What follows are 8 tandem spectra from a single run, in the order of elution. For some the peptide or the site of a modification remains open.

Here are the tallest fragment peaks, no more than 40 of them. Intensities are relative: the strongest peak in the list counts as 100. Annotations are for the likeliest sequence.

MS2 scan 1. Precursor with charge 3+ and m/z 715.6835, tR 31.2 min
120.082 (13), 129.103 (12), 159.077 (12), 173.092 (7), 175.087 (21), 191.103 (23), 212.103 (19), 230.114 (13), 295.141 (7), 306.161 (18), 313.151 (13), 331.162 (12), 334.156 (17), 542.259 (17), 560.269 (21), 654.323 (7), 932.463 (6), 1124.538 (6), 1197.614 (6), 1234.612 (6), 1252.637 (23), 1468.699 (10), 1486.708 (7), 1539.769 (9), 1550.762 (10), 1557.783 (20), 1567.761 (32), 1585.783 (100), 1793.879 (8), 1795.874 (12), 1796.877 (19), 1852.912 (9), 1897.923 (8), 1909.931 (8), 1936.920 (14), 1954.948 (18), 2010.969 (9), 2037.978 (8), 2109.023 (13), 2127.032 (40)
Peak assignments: 191.10 y2 +TA, 560.27 y6, 334.16 b2 +FW, 932.46 b7, 1197.61 b9 +HK, 1486.71 b12 +DSS, 1585.78 b13 +V, 1796.88 b15 +PN, 1897.92 b16 +T, 1954.95 b17 +G, 173.09 y2-H2O, 230.11 y3-H2O, 331.16 y4-H2O, 542.26 y6-H2O, 1550.76 y15-H2O, 1793.88 y17-H2O, 1468.70 b12-H2O, 1567.76 b13-H2O, 1936.92 b17-H2O, 2037.98 b18-H2O, 306.16 a2, 1557.78 a13, 159.08 internal TG, 212.10 internal PN, 295.14 internal PNT-H2O, 313.15 internal PNT, 120.08 Imm-F
Ranked matches:
#1 FWKDNLQHKDSSVPNTGTA - very likely, 90%
PTMs: none | Mass error: -0.0 ppm | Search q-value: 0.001 | Observed mass: 2144.029 Da

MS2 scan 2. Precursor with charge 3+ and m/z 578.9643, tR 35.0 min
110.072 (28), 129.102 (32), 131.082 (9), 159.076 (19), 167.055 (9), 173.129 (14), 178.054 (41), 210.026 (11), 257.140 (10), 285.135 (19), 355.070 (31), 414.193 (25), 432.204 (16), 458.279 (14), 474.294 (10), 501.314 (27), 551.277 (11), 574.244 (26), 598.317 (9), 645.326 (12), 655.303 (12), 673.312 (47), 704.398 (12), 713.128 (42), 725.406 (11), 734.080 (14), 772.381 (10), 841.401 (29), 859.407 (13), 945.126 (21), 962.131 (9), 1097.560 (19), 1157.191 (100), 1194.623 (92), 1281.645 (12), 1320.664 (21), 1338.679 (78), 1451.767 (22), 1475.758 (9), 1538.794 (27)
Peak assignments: 474.29 y4, 704.40 y6 +MV, 1475.76 y13, 159.08 b2 +TG, 131.08 a2
Ranked matches:
#1 TGTGESKC(cam)PLMVKVLD - very likely, 90%
PTMs: carbamidomethylation on C8 | Mass error: +1.1 ppm | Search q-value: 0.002 | Observed mass: 1733.871 Da

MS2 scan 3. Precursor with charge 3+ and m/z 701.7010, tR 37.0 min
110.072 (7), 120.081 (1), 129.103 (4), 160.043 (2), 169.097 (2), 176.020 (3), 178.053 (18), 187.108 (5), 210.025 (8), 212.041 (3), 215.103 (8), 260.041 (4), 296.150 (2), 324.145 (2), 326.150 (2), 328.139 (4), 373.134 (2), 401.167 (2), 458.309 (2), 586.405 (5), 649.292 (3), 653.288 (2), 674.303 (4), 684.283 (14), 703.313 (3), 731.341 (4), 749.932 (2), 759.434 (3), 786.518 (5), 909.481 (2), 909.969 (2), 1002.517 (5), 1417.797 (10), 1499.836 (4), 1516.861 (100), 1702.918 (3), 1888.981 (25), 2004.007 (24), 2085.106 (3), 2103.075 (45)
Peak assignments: 458.31 y4, 586.41 y5 +K, 786.52 y7 +TV, 1516.86 y13, 1702.92 y15 +AD, 909.48 y16^2 +D, 1888.98 y17 +A, 2004.01 y18 +D, 1002.52 y18^2, 215.10 b2 +VD, 401.17 b4 +AD, 684.28 b7 +ADP, 1499.84 y13-NH3, 749.93 y13-H2O^2, 187.11 a2, 2103.08 parent, 373.13 internal DADA
Ranked matches:
#1 VDADADPRQYADTVKALRV - near certain, 99%
PTMs: none | Mass error: +2.6 ppm | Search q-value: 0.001 | Observed mass: 2102.081 Da

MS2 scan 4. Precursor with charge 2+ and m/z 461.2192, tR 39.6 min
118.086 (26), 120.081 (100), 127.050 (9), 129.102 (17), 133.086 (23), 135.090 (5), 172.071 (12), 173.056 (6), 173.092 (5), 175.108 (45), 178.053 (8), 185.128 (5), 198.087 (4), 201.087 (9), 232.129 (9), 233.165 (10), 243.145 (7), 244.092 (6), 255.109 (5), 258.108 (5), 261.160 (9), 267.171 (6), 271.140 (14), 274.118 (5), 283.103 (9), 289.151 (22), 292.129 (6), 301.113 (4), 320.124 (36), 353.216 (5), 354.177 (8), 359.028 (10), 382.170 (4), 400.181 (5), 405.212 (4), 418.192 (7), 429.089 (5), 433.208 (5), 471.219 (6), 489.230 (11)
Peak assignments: 118.09 y1 +V, 175.11 y2 +G, 232.13 y3 +G, 289.15 y4 +G, 418.19 y5 +E, 489.23 y6 +A, 173.06 b2 +GD, 320.12 b3 +F, 433.21 b4 +L, 271.14 y4-H2O, 400.18 y5-H2O, 471.22 y6-H2O, 292.13 a3, 405.21 a4, 172.07 internal GGG, 173.09 internal AE-CO, 185.13 internal LA, 201.09 internal AE, 233.17 internal FL-CO, 244.09 internal EGG, 258.11 internal AEG, 261.16 internal FL, 301.11 internal EGGG, 120.08 Imm-F
Ranked matches:
#1 GDFLAEGGGV - near certain, 99%
PTMs: none | Mass error: -0.1 ppm | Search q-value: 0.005 | Observed mass: 920.424 Da

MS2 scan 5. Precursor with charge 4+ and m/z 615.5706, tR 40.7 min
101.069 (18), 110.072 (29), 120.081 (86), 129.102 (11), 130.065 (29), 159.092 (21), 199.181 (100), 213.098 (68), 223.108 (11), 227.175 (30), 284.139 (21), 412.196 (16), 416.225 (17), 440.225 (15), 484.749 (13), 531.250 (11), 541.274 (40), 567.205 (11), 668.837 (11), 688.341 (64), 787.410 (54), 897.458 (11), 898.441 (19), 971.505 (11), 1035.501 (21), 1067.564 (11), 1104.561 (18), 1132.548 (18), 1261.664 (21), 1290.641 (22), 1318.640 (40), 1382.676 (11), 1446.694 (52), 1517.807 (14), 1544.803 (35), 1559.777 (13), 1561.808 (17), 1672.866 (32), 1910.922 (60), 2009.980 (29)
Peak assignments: 213.10 y2 +HG, 440.23 y4 +NI, 541.27 y5 +T, 688.34 y6 +F, 787.41 y7 +V, 227.18 b2 +II, 1261.66 b12, 1544.80 b14 +PW, 1672.87 b15 +Q, 897.46 y8-H2O, 898.44 y8-NH3, 199.18 a2, 284.14 internal PW, 412.20 internal PWQ, 110.07 Imm-H, 120.08 Imm-F, 159.09 Imm-W
Ranked matches:
#1 IIGGQKAKM(ox)GNFPWQVFTNIHG - very likely, 90%
PTMs: oxidation on M9 | Mass error: -1.9 ppm | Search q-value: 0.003 | Observed mass: 2458.253 Da

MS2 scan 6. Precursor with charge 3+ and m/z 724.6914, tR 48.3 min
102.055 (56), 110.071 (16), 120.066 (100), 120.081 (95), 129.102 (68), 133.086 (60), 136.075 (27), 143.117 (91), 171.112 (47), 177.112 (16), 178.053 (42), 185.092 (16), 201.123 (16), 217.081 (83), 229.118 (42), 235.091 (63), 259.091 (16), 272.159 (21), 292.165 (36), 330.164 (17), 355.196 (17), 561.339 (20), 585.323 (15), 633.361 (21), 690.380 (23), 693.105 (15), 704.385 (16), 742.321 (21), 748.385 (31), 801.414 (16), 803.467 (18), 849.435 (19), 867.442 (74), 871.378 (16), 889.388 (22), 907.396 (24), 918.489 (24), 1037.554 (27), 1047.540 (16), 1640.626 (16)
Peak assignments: 120.07 y1 +T, 235.09 y2 +D, 704.39 y6, 867.44 y7 +Y, 1037.55 y9 +GI, 171.11 b2 +GL, 272.16 b3 +T, 907.40 b8, 102.06 y1-H2O, 217.08 y2-H2O, 330.16 y3-H2O, 849.44 y7-H2O, 355.20 b4-H2O, 742.32 b7-H2O, 889.39 b8-H2O, 143.12 a2, 201.12 internal VE-CO, 229.12 internal VE, 259.09 internal EE, 292.17 internal YK, 120.08 Imm-F, 136.08 Imm-Y
Ranked matches:
#1 GLTTEEEFVEGIYKVEIDT - very likely, 90%
PTMs: none | Mass error: +0.1 ppm | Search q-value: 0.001 | Observed mass: 2171.052 Da

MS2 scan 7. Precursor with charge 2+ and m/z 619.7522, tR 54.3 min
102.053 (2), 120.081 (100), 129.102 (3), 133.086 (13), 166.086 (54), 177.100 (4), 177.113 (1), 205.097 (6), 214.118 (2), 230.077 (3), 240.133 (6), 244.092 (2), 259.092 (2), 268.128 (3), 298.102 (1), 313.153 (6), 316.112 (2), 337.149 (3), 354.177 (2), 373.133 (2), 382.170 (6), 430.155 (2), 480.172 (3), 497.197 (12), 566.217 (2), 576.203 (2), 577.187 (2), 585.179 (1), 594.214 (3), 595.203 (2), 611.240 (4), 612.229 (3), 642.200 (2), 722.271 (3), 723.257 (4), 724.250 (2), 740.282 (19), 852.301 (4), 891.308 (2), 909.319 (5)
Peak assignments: 166.09 y1 +F, 313.15 y2 +F, 268.13 b3 +(pyro)-QGV, 382.17 b4 +N, 497.20 b5 +D, 611.24 b6 +N, 740.28 b7 +E, 480.17 b5-NH3, 594.21 b6-NH3, 722.27 b7-H2O, 723.26 b7-NH3, 852.30 b8-NH3, 909.32 b9-NH3, 240.13 a3, 354.18 a4, 177.10 internal GF-CO, 205.10 internal GF, 214.12 internal VN, 230.08 internal ND, 244.09 internal NE, 259.09 internal EE, 298.10 internal EEG-H2O, 316.11 internal EEG, 373.13 internal NEE, 430.16 internal NEEG, 102.05 Imm-E, 120.08 Imm-F
Ranked matches:
#1 (pyro)-QGVNDNEEGFF - near certain, 99%
PTMs: cyclisation to pyroglutamate on the N-terminus | Mass error: +0.9 ppm | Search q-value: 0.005 | Observed mass: 1237.490 Da

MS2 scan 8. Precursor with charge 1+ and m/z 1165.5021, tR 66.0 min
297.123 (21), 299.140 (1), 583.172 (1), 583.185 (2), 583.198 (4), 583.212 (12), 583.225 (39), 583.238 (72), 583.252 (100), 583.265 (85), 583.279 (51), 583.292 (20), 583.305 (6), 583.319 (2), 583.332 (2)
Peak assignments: 583.24 y6, 583.28 b6
Ranked matches:
#1 (pyro)-QTTTAPTMSASS - toss-up, 60%
Observed mass: 1164.495 Da

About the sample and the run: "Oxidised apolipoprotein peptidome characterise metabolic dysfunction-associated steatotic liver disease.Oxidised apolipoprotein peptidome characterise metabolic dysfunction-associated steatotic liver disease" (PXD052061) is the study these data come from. The sample comes from Homo sapiens. Experimental condition: material: serum. Note that the peptides were measured with no protease digestion. The measurements were made on Q Exactive.